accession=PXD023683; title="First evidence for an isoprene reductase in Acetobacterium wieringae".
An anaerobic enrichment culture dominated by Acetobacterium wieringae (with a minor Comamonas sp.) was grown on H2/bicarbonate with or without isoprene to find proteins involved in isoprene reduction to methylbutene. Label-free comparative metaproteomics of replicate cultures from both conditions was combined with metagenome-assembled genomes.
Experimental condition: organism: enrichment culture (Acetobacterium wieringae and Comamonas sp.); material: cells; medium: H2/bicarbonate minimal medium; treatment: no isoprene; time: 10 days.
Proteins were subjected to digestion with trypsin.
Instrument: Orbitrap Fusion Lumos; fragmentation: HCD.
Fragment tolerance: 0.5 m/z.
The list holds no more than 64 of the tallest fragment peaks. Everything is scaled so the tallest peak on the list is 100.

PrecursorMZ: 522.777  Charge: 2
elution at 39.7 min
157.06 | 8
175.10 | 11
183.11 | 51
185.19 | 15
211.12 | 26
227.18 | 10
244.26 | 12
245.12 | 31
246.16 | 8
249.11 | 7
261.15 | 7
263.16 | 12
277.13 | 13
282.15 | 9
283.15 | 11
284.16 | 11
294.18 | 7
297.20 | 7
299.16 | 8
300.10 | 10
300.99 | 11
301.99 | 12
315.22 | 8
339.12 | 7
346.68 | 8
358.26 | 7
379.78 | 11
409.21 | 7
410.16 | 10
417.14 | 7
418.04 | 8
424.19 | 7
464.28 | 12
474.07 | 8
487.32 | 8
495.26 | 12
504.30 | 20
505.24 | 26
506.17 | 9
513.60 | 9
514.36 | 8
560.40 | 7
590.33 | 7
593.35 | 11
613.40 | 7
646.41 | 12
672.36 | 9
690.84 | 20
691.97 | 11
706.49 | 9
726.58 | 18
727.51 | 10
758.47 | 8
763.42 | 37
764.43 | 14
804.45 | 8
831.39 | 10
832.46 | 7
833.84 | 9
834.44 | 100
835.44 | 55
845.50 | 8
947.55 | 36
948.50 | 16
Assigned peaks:
y1-H2O 157.06
y1 175.10
a2 183.11
b2 211.12
b3 282.15
y5(2+) 297.20
y3-H2O 315.22
b4 339.12
y4 464.28
y5 593.35
y6 706.49
y7 763.42
y7 13C 764.43
y8 834.44
y8 13C 835.44
y9 947.55
y9 13C 948.50
Putative peptide: PLAGLEMGTR [99%]
PTMs: none
Formula: C44H77N13O14S
Theoretical neutral mass: 1043.5434 Da
Matched intensity: 45%
Bonds covered: 7 of 9
Neutral mass: 1043.539 Da
Peptide ends: one end was not made by the enzyme
Stretches of unproven order: M7-T9